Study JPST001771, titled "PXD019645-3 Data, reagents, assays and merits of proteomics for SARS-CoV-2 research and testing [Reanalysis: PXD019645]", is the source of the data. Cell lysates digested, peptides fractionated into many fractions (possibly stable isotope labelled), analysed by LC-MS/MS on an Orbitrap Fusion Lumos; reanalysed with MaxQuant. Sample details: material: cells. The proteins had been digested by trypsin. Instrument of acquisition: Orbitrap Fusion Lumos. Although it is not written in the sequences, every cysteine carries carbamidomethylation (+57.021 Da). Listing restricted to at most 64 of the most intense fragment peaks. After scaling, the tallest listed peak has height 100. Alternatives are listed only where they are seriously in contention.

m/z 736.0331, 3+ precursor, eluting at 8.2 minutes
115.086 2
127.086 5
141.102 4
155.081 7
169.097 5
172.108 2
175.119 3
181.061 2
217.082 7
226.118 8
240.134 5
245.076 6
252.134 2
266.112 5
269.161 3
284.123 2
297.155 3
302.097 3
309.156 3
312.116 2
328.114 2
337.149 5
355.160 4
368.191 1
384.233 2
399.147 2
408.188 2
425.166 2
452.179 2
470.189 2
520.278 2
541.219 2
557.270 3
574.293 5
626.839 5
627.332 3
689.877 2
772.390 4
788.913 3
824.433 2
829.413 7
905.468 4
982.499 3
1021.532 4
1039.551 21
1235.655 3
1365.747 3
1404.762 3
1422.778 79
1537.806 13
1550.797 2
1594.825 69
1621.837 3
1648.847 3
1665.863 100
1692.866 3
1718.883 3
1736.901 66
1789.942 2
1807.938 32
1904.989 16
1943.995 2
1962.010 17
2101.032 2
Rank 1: DEGPAAAGDGLGRPLGPTPSQSR
Certainty: high, 99%
Could also be: none
Formula: C91H148N30O34; Monoisotopic mass: 2205.0774 Da; Stretches of unproven order: D1-E2, G12-R13, P14-L15, P17-T18, P19-S22
Assigned peaks:
  127.086 internal GP-CO
  141.102 internal PA-CO
  155.081 internal GP
  169.097 internal PA
  175.119 y1
  217.082 a2
  226.118 internal GPA
  240.134 internal PAA
  245.076 b2
  266.112 internal EGP-H2O
  284.123 internal EGP
  297.155 internal GPAA
  302.097 b3
  355.160 internal EGPA
  368.191 internal PAAAG
  384.233 internal GLGR
  399.147 b4
  452.179 b5-H2O
  470.189 b5
  520.278 y10++
  541.219 b6
  557.270 y5-NH3
  574.293 y5
  626.839 y12++
  772.390 y7
  788.913 y16-H2O++
  824.433 y17-H2O++
  829.413 y8
  1021.532 y10-H2O
  1039.551 y10
  1235.655 y12-NH3
  1365.747 y13
  1404.762 y14-H2O
  1422.778 y14
  1537.806 y15
  1594.825 y16
  1648.847 y17-NH3
  1665.863 y17
  1718.883 y18-H2O
  1736.901 y18
  1807.938 y19
  1904.989 y20
  1943.995 y21-H2O
  1962.010 y21